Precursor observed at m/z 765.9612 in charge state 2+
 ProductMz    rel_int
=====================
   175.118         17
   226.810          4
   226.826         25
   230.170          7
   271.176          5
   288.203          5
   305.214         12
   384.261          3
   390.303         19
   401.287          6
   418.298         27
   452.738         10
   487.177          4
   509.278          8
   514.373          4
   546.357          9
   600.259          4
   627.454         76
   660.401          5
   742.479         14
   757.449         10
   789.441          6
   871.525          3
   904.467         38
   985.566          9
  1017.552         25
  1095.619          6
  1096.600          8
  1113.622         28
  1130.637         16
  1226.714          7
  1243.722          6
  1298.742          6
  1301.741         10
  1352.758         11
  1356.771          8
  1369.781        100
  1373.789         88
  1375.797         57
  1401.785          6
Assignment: (tmtpro)-IQNEDLIILR
Reliability: near certain
Modified residues: a TMTpro tag on the N-terminus
Chemical formula: C62[13C]7H120N16[15N]2O20
Matched intensity: 51%
Bonds covered: 9 of 9
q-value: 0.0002
Taxon: Bdellovibrio bacteriovorus
Precursor neutral mass: 1529.908 Da
Identified fragments:
y1 175.118
y2-NH3 271.176
y2 288.203
whole tag 305.214
y3-NH3 384.261
a1 390.303
y3 401.287
b1 418.298
internal-QNED 487.177
y4 514.373
b2 546.357
y5 627.454
b3 660.401
y6 742.479
p-NH3++ 757.449
b4 789.441
y7 871.525
b5 904.467
y8 985.566
b6 1017.552
y9-H2O 1095.619
y9-NH3 1096.600
y9 1113.622
b7 1130.637
b8 1243.722

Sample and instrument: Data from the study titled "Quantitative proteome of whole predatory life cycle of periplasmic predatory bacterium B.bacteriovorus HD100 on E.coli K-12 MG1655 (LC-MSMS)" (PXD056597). Taxonomy: Bdellovibrio bacteriovorus HD100. Recorded for this sample: strain: HD100 and K-12 MG1655; material: cell pellet; genotype: wild type; medium: Ca/HEPES buffer. Cleavage enzyme: trypsin. Spectra from Orbitrap Fusion Lumos.